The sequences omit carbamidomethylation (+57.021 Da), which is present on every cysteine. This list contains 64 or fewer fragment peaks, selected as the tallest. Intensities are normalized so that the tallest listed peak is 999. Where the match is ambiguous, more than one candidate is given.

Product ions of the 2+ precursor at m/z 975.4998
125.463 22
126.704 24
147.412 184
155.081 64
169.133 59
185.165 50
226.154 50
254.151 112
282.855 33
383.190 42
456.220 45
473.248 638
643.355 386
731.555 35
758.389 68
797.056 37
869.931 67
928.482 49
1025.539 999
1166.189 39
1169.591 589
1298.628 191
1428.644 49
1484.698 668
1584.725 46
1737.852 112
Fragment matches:
y4 473.248
y6 643.355
y7 758.389
y9 928.482
y10 1025.539
y12 1169.591
y13 1298.628
y15 1484.698
y18 1737.852
y4-NH3 456.220
a2 185.165
int. GP 155.081
int. GPV 254.151
First choice: VIGPVGEEGSPGLDGIP(ox)GQR, probability 35%
Observed mass: 1948.985 Da

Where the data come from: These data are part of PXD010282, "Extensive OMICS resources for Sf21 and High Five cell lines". Organisms in this study: Spodoptera frugiperda and Trichoplusia ni. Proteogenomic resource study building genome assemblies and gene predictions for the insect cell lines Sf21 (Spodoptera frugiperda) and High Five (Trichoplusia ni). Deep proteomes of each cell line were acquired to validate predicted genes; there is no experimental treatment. Recorded for this sample: strain: High Five; material: cells; extract: tryptic peptides, high pH reversed-phase prefractionated; method: MaxQuant Andromeda peak list, HCD FTMS. Digestion protease: trypsin. Charge deconvolution was applied to those fragments whose charge was readable.